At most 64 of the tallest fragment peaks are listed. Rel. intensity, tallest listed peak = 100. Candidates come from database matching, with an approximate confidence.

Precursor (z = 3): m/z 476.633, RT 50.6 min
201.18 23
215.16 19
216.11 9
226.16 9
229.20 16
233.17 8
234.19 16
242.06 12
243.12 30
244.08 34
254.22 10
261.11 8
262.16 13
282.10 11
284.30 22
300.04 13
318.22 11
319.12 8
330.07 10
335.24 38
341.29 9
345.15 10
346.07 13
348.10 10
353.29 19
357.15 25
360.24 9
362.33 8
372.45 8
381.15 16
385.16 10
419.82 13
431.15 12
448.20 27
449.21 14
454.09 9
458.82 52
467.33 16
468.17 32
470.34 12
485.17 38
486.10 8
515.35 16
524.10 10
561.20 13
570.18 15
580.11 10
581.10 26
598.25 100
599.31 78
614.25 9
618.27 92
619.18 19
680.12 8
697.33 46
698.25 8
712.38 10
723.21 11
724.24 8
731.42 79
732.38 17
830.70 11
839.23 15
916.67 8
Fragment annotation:
- y_2 or b_4-H2O 2+, 234.19
- b_4 2+, 243.12
- b_2, 244.08
- y_3, 335.24
- b_3, 357.15
- y_4-NH3, 431.15
- y_4, 448.20
- b_4-NH3, 468.17
- b_4, 485.17
- b_4 isotope, 486.10
- y_5, 561.20
- b_5, 598.25
- y_6, 618.27
- y_6 isotope, 619.18
- b_6, 697.33
- b_6 isotope, 698.25
- y_7, 731.42
- y_7 isotope, 732.38
Interpretation: KDLQIVLGLITSK
Match confidence: 99%
Modified residues: none | Source protein: Uncharacterized protein YxjH (yxjH, P42319) | Order not shown by the fragments: K1-D2, T11-K13

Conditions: The biological material was derived from Bacillus subtilis subsp. subtilis NCIB 3610 = ATCC 6051 = DSM 10. Recorded for this sample: strain: NCIB 3610; material: pellicle biofilm cells; time: 32 h. Digest: trypsin. Fragmentation: HCD. Fragments were measured at unit resolution, so match them within 0.5 m/z.